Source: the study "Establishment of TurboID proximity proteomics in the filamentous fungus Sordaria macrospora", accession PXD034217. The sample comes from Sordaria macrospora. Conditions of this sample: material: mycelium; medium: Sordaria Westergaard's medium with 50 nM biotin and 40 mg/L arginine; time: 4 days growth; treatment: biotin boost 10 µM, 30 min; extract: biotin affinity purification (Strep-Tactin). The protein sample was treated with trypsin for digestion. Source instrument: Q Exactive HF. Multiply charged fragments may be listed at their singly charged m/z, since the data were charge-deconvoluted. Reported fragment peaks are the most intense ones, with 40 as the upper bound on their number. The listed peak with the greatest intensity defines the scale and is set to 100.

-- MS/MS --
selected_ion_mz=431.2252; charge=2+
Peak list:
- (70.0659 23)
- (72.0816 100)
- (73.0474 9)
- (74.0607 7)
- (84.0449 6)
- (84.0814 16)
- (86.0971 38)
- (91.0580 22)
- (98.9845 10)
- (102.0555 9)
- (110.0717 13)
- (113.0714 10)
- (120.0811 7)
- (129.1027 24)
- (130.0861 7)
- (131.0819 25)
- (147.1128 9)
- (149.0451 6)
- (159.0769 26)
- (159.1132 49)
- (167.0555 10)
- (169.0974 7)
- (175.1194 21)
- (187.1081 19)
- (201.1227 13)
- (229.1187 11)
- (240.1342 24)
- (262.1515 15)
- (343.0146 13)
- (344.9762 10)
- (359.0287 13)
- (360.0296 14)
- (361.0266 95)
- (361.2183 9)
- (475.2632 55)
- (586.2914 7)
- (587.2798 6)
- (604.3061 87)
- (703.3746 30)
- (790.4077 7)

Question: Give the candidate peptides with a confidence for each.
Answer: {"ASVENVSR": "near certain"}

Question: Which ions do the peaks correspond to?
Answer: imm. V at 72.0816; imm. E-18 at 84.0449; imm. E at 102.0555; a_2 at 131.0819; b_2 at 159.0769; internal-SV-28 at 159.1132; internal-SV-18 at 169.0974; y_1 at 175.1194; internal-SV at 187.1081; internal-VE-28 at 201.1227; internal-VE at 229.1187; b_3-18 at 240.1342; y_2 at 262.1515; y_3 at 361.2183; y_4 at 475.2632; y_5-18 at 586.2914; y_5-17 at 587.2798; y_5 at 604.3061; y_6 at 703.3746; y_7 at 790.4077

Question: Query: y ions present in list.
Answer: y1, y2, y3, y4, y5, y6 and y7.

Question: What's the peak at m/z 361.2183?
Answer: Ion: y_3. m/z: 361.2183. Corresponds to the last 3 residues (VSR), charge 1+.

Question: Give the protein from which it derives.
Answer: Pyruvate carboxylase (SMACR_05967, A0A8S8ZUM7), residues 1064 to 1071.